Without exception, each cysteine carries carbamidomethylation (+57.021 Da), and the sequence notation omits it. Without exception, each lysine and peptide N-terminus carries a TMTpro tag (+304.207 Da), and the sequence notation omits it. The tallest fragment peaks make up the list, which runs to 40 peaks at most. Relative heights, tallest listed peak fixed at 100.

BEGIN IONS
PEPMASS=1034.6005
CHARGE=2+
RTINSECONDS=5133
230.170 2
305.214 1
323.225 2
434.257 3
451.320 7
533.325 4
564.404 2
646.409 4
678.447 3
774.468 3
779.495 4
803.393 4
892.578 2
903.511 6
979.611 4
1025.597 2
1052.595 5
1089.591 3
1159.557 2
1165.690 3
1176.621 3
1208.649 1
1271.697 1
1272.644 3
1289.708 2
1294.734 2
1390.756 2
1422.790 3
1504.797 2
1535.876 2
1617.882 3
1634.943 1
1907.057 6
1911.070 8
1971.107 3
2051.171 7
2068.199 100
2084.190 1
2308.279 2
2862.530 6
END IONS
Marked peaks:
  451.320 y1
  564.404 y2
  678.447 y3
  779.495 y4
  892.578 y5
  979.611 y6
  1165.690 y7
  1294.734 y8
  1422.790 y9
  1535.876 y10
  1634.943 y11
  434.257 b1
  533.325 b2
  646.409 b3
  774.468 b4
  903.511 b5
  1089.591 b6
  1176.621 b7
  1289.708 b8
  1390.756 b9
  1504.797 b10
  1617.882 b11
  1271.697 b8-H2O
  1025.597 prec-H2O 2+
  2068.199 prec
  305.214 whole tag
First choice: EVIQEWSLTNIK, probability 0.99
Modified residues: only the fixed ones
Formula: C82[13C]14H156N18[15N]4O27
Error: +0.2 ppm
Explained intensity: 77%
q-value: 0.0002
Source protein: Talin 1 (Tln1, G3V852)
Residues: 346-357
Measured neutral mass: 2067.186 Da
Residues the ladder does not order: none

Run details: The sample was sourced from Rattus norvegicus. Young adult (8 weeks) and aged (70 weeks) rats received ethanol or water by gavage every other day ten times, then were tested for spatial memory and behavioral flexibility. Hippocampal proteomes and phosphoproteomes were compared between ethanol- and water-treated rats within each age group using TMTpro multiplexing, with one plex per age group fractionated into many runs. Conditions of this sample: material: hippocampus; time: aged (70 weeks old at start); tmt mix: ethanol gavage and water gavage rats; fraction: 6. The protease here was trypsin. The mass spectrometer was Q Exactive HF.